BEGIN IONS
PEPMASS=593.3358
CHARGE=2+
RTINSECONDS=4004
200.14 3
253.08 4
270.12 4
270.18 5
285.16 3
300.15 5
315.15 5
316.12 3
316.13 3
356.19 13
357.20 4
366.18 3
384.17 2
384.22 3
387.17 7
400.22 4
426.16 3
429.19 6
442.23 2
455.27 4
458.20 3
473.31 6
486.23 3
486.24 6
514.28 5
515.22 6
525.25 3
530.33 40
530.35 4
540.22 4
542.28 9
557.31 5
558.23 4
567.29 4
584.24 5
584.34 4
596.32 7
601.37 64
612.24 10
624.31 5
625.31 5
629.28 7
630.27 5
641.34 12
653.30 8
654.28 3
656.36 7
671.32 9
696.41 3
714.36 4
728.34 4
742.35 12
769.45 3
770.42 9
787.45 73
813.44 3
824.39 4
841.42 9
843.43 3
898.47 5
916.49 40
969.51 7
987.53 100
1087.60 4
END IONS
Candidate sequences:
#1 VVAEWAGNLVK [99%]
Chemical formula: C55H88N14O15
Calculated monoisotopic mass: 1184.6554 Da
Bond coverage: 6 of 10
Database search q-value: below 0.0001
Protein: Mitochondrial escape protein 2 (yme2, O94689)
Location: 487-497
Measured neutral mass: 1184.657 Da
Order not fixed by the main ion series: N8-K11
Peaks accounted for:
* 473.31 = y4
* 530.33 = y5
* 601.37 = y6
* 787.45 = y7
* 916.49 = y8
* 987.53 = y9
* 270.18 = b3
* 770.42 = y7-NH3
* 898.47 = y8-H2O
* 969.51 = y9-H2O
* 567.29 = b5-H2O
* 285.16 = int. GNL
* 315.15 = int. WAG
* 316.13 = int. EW
* 356.19 = int. AGNL
* 387.17 = int. AEW
* 429.19 = int. WAGN

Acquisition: The sample was taken from Schizosaccharomyces pombe 927. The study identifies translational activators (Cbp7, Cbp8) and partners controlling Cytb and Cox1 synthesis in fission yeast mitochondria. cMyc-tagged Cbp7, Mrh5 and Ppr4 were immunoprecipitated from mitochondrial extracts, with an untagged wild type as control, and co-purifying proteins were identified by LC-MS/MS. Recorded for this sample: material: mitochondria; extract: anti-cMyc immunoprecipitate. Peptides were produced with trypsin as the protease. The mass spectrometer was timsTOF Pro.